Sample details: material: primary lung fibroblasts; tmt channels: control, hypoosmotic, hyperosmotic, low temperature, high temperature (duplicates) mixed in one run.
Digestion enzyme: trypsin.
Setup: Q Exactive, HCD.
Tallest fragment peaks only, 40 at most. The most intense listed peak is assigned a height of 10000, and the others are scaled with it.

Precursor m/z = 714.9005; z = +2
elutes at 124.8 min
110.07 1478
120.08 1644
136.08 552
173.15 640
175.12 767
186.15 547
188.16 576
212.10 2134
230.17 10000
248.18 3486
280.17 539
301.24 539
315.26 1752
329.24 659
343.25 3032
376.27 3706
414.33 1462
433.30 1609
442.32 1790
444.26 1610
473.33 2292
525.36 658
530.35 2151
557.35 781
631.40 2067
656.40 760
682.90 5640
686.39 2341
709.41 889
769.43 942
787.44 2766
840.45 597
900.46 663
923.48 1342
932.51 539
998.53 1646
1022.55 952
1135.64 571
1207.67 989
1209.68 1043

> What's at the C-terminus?
That is lysine (K).

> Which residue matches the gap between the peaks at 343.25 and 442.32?
Measured gap 99.07 versus residue mass 99.07: a match to valine (V).

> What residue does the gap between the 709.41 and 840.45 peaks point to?
Measured gap 131.04 versus residue mass 131.04: a match to methionine (M).

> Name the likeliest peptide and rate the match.
[TMT6plex]-LVM[Oxidation]MFEGK[TMT6plex]
How sure: probable

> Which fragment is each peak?
m/z 230.17: tag ion
m/z 682.90: p-CH4SO++
m/z 376.27: y1
m/z 343.25: b1
m/z 442.32: b2
m/z 315.26: a1
m/z 120.08: immonium F
m/z 433.30: y2
m/z 414.33: a2
m/z 923.48: y6-CH4SO
m/z 1022.55: y7-CH4SO
m/z 709.41: y4
m/z 656.40: b4-CH4SO
m/z 525.36: b3-CH4SO
m/z 840.45: y5
m/z 932.51: b6-CH4SO

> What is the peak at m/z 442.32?
It is b2 at m/z 442.32: the first 2 residues (LV), charge 1+.

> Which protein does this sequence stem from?
Allograft inflammatory factor 1-like (Aif1l, Q9EQX4), residues 122 to 129.

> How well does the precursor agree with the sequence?
The m/z should be 714.9034 in theory, so the error is -4.0 ppm.

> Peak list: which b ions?
b1 and b2.